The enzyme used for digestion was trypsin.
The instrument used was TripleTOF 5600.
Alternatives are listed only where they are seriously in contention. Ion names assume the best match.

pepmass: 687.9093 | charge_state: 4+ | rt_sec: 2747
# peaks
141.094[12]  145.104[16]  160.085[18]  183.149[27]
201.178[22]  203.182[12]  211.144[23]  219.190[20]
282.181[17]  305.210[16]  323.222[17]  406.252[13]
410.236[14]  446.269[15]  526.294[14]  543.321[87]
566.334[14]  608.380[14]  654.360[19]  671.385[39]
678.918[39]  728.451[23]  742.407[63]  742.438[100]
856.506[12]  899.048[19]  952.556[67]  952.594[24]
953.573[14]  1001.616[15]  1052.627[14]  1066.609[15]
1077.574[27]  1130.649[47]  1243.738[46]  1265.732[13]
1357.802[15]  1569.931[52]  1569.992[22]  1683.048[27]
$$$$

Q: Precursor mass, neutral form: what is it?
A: 2747.608 Da, i.e. (m/z − 1.00728) × 4.

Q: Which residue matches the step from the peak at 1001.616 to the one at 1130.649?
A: The separation is 129.033, consistent with glutamate (E) at residue mass 129.043.

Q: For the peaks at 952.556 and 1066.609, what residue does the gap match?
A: Difference 114.053, in line with asparagine (N) (residue mass 114.043).

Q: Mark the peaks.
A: 446.269 y4, 543.321 y5, 671.385 y6, 742.407 y7, 952.556 y9, 1066.609 y10, 406.252 b1, 1001.616 b3, 1130.649 b4, 1243.738 b5, 678.918 b6(2+), 728.451 b7(2+), 1569.931 b8, 1683.048 b9, 899.048 b10(2+), 526.294 y5-NH3, 654.360 y6-NH3, 183.149 int(PI-CO), 211.144 int(PI), 282.181 int(PIA), 410.236 int(PIAQ), 305.210 tag ion

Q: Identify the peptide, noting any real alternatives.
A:
1) (+304.21)-TYK(+304.21)ELLVNLNPIAQPLASR [99%]

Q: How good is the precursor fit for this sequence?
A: The error is -2.8 ppm, given a calculated m/z of 687.9113.